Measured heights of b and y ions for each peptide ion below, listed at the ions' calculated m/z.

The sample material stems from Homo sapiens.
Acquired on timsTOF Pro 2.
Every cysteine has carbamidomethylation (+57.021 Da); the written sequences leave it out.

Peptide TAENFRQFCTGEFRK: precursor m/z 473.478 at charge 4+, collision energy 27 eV
- mz[302.135]=460 (b(3))
- mz[318.677]=588 (y(5)²⁺)
- mz[369.201]=696 (y(6)²⁺)
- mz[449.216]=372 (y(7)²⁺)
- mz[450.282]=358 (y(3))
- mz[579.325]=455 (y(4))
- mz[636.346]=838 (y(5))
- mz[664.830]=573 (y(10)²⁺)
- mz[719.347]=676 (b(6))
- mz[737.394]=539 (y(6))
- mz[738.364]=524 (y(11)²⁺)
- mz[795.386]=999 (y(12)²⁺)
- mz[847.406]=328 (b(7))
- mz[859.907]=382 (y(13)²⁺)
- mz[897.425]=529 (y(7))
- mz[1044.493]=543 (y(8))
- mz[1154.505]=49 (b(9))
- mz[1172.552]=299 (y(9))

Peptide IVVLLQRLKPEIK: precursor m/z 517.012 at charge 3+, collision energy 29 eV
- mz[213.160]=95 (b(2))
- mz[260.197]=97 (y(2))
- mz[312.228]=69 (b(3))
- mz[486.292]=187 (y(4))
- mz[562.861]=171 (y(9)²⁺)
- mz[614.387]=51 (y(5))
- mz[619.403]=305 (y(10)²⁺)
- mz[645.419]=79 (b(11)²⁺)
- mz[668.937]=999 (y(11)²⁺)
- mz[718.472]=82 (y(12)²⁺)
- mz[727.471]=68 (y(6))
- mz[1011.631]=67 (y(8))
- mz[1063.735]=38 (b(9))
- mz[1124.715]=47 (y(9))
- mz[1237.799]=77 (y(10))
- mz[1289.830]=62 (b(11))

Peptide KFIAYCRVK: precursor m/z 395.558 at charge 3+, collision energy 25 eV
- mz[363.192]=521 (y(5)²⁺)
- mz[389.255]=251 (b(3))
- mz[398.710]=665 (y(6)²⁺)
- mz[402.282]=402 (y(3))
- mz[455.252]=420 (y(7)²⁺)
- mz[460.292]=270 (b(4))
- mz[470.247]=442 (b(7)²⁺)
- mz[528.787]=320 (y(8)²⁺)
- mz[562.313]=248 (y(4))
- mz[725.376]=999 (y(5))
- mz[796.413]=381 (y(6))
- mz[909.497]=284 (y(7))

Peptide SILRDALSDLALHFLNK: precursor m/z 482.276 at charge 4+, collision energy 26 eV
- mz[261.156]=382 (y(2))
- mz[261.158]=511 (y(4)²⁺)
- mz[314.207]=206 (b(3))
- mz[328.690]=322 (b(6)²⁺)
- mz[329.687]=343 (y(5)²⁺)
- mz[374.240]=337 (y(3))
- mz[385.232]=195 (b(7)²⁺)
- mz[386.229]=258 (y(6)²⁺)
- mz[421.748]=382 (y(7)²⁺)
- mz[428.748]=401 (b(8)²⁺)
- mz[470.309]=243 (b(4))
- mz[478.290]=722 (y(8)²⁺)
- mz[521.308]=335 (y(4))
- mz[535.803]=503 (y(9)²⁺)
- mz[579.319]=548 (y(10)²⁺)
- mz[585.336]=482 (b(5))
- mz[635.861]=403 (y(11)²⁺)
- mz[656.373]=999 (b(6))
- mz[658.367]=477 (y(5))
- mz[728.893]=179 (y(13)²⁺)
- mz[769.457]=171 (b(7))
- mz[771.451]=480 (y(6))
- mz[842.488]=171 (y(7))
- mz[856.489]=316 (b(8))
- mz[955.572]=142 (y(8))
- mz[971.516]=142 (b(9))
- mz[1070.599]=171 (y(9))
- mz[1157.631]=124 (y(10))